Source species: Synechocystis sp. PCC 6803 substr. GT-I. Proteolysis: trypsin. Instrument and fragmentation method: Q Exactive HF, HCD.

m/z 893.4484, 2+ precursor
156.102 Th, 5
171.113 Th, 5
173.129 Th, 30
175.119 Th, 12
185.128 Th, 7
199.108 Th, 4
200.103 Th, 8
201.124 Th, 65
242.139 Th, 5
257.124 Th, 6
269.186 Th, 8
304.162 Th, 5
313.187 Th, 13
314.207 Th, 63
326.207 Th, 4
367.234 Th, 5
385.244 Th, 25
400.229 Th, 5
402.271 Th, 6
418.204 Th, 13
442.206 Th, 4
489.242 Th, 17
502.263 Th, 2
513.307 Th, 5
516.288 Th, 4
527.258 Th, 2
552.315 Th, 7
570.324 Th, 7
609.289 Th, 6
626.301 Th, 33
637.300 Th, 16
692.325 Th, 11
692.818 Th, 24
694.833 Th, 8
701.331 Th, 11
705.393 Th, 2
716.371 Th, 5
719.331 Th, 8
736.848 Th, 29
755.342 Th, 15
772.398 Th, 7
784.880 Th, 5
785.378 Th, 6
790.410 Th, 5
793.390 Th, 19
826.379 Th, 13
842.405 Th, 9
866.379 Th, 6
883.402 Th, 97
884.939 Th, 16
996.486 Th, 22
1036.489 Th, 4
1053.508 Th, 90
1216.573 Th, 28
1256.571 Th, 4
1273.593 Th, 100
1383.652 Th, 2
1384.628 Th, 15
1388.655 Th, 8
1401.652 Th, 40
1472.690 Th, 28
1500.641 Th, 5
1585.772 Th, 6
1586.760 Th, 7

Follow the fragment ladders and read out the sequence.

Charge 2+ and m/z 893.4484 put the neutral mass of the precursor at 1784.882 Da.

Start at 19.018 (water plus a proton) and follow the y series from the C-terminus:
y1 175.119: +156.101 = R
y2 304.162: +129.043 = E
y3 418.204: +114.042 = N
y4 489.242: +71.038 = A
y5 626.301: +137.059 = H
y6 755.342: +129.041 = E
y7 826.379: +71.037 = A
y8 883.402: +57.023 = G
y9 996.486: +113.084 = L/I
y10 1053.508: +57.022 = G
y11 1216.573: +163.065 = Y
y12 1273.593: +57.020 = G
y13 1401.652: +128.059 = Q
y14 1472.690: +71.038 = A
y15 1585.772: +113.082 = L/I
Subtracting the last y ion from MH+: 200.12 = a gap consistent with L/I + S, or T + V

Reading from the N-terminal end, the b series starts at a proton (1.007):
b2 201.124: +200.117 = a gap consistent with L/I + S, or T + V
b3 314.207: +113.083 = L/I
b4 385.244: +71.037 = A
b5 513.307: +128.063 = Q
b6 570.324: +57.017 = G
b8 790.410: +220.086 = a gap consistent with G + Y

Partial sequence: (200.117 Da)LAQGYGLGAEHANER. Each L may be isoleucine.

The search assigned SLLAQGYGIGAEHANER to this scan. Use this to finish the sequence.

- SL: calculated 200.116, observed 200.117
Calculated mass 1784.881 Da; observed 1784.882 Da.

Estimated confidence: 0.99
Annotated peaks: 1273.593 = y12, 883.402 = y8, 1053.508 = y10, 201.124 = b2, 314.207 = b3, 1401.652 = y13, 626.301 = y5, 173.129 = a2, 736.848 = y14++, 1216.573 = y11, 1472.690 = y14, 385.244 = b4, 692.818 = y13-NH3++, 996.486 = y9, 793.390 = y15++, 489.242 = y4, 637.300 = y12++, 884.939 = precursor-NH3++, 1384.628 = y13-NH3, 755.342 = y6, 826.379 = y7, 418.204 = y3, 313.187 = int(LAQ), 175.119 = y1, 701.331 = y13++, 692.325 = y13-H2O++, 200.103 = int(AQ), 772.398 = b8-H2O, 570.324 = b6, 185.128 = int(LA), 552.315 = b6-H2O, 866.379 = y8-NH3, 1585.772 = y15, 785.378 = y15-NH3++ M+1, 257.124 = int(AQG), 513.307 = b5, 304.162 = y2, 790.410 = b8, 171.113 = int(GI), 367.234 = b4-H2O, 784.880 = y15-NH3++, 1256.571 = y12-NH3, 1036.489 = y10-NH3, 442.206 = y8++, 527.258 = y10++, 1383.652 = y13-H2O